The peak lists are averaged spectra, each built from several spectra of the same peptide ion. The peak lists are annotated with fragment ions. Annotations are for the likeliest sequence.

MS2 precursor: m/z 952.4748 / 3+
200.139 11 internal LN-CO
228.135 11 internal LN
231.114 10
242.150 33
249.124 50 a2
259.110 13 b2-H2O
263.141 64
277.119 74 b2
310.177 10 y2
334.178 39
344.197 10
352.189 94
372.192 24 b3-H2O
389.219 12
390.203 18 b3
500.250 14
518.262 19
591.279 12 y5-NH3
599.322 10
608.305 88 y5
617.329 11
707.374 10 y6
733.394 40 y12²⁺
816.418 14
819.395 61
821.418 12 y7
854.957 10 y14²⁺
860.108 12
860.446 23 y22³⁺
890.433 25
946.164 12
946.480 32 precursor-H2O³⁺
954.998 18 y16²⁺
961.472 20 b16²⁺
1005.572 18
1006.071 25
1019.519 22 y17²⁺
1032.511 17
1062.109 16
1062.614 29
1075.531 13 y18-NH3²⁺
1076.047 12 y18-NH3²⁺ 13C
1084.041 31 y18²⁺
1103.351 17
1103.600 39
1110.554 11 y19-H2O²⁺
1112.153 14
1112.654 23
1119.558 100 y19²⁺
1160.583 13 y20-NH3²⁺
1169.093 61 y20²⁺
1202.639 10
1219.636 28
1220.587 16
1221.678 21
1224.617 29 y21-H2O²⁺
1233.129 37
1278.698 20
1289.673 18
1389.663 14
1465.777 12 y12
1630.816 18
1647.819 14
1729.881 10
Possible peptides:
1. EFIQ(+0.98)VAEEAEKDFRDLLNVPSNYK 99%
Chemical formula: C128H195N31O43; Calculated mass: 2854.4025 Da; Bonds covered: 14 of 23

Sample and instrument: The biological material was derived from Escherichia coli. Method used for fragmentation: HCD.